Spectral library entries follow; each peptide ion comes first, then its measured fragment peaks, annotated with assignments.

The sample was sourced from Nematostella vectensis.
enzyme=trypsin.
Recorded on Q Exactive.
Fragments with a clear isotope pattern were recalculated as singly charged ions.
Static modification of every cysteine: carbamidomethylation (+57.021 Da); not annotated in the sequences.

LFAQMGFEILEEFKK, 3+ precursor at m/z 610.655
129.066 / 31 | 129.102 / 433 y1-H2O | 130.087 / 101 y1-NH3 | 136.076 / 216
143.118 / 32 | 147.113 / 143 y1 | 159.091 / 60 | 166.050 / 45
171.149 / 33 | 173.129 / 33 | 175.119 / 42 | 177.102 / 39 int GF-CO
183.077 / 165 | 185.165 / 46 | 187.108 / 59 | 191.118 / 50
200.103 / 325 int AQ | 201.123 / 63 | 205.097 / 48 int GF | 215.139 / 64 int EI-CO
221.128 / 45 | 227.177 / 33 int IL | 233.165 / 999 a2 | 243.133 / 65 int EI
249.124 / 46 | 261.160 / 504 b2 | 275.208 / 134 y2 | 276.170 / 116 int FK
341.184 / 35 | 347.171 / 114 int FAQ | 355.070 / 102 | 359.193 / 51
374.243 / 57 | 382.211 / 43 | 422.280 / 49 y3 | 427.756 / 31
439.218 / 31 | 447.171 / 41 | 478.266 / 43 | 488.249 / 57
509.231 / 32 | 532.291 / 40 | 551.318 / 54 y4 | 571.309 / 34
576.205 / 31 | 593.298 / 39 | 662.344 / 37 | 680.362 / 169 y5
688.663 / 32 | 716.340 / 31 | 740.884 / 63 y12-H2O^2+ | 793.444 / 301 y6
859.417 / 36 | 859.933 / 33 | 906.530 / 240 y7 | 1016.607 / 35
1035.574 / 215 y8 | 1182.633 / 37 y9 | 1239.652 / 306 y10 | 1240.671 / 187
1370.693 / 111 | 1370.705 / 481 y11 | 1481.744 / 211 y12-NH3 | 1569.791 / 238 y13
Conf.: 99%